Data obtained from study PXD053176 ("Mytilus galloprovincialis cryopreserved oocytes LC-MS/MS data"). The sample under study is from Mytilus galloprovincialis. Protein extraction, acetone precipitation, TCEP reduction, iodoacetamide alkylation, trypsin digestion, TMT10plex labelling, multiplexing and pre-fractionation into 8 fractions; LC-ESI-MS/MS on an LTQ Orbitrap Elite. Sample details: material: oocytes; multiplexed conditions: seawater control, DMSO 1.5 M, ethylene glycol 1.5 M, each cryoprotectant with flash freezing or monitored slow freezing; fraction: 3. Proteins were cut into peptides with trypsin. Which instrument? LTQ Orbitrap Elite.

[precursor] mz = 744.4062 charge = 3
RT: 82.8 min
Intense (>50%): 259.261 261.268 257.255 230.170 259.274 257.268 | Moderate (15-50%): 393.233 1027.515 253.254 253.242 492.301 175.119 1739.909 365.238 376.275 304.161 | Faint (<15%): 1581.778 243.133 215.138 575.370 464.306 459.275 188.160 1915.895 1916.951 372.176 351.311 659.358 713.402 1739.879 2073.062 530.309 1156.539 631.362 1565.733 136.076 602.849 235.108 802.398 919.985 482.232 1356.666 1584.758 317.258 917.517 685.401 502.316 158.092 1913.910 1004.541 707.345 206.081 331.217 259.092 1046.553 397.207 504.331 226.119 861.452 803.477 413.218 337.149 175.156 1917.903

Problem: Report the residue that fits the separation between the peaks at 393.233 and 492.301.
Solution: Peak-to-peak difference 99.068; matches valine (V), residue mass 99.068.

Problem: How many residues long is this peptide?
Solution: 14 residues in total.

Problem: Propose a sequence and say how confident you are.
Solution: (tmt)-YVPEK(tmt)EPQQQIEER (prob. 99%)

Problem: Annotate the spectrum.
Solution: 136.076 is imm(Y); 158.092 is y1-17; 175.119 is y1; 230.170 is tag ion; 304.161 is y2; 365.238 is a1; 372.176 is IEE internal; 393.233 is b1; 464.306 is a2; 482.232 is PQQQ internal; 492.301 is b2; 602.849 is b6(2+); 713.402 is PEK(tmt)E internal; 802.398 is y6; 861.452 is y12-18(2+); 919.985 is y13(2+); 1027.515 is y8; 1739.909 is y12

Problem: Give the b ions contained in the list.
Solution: b1, b2 and b6.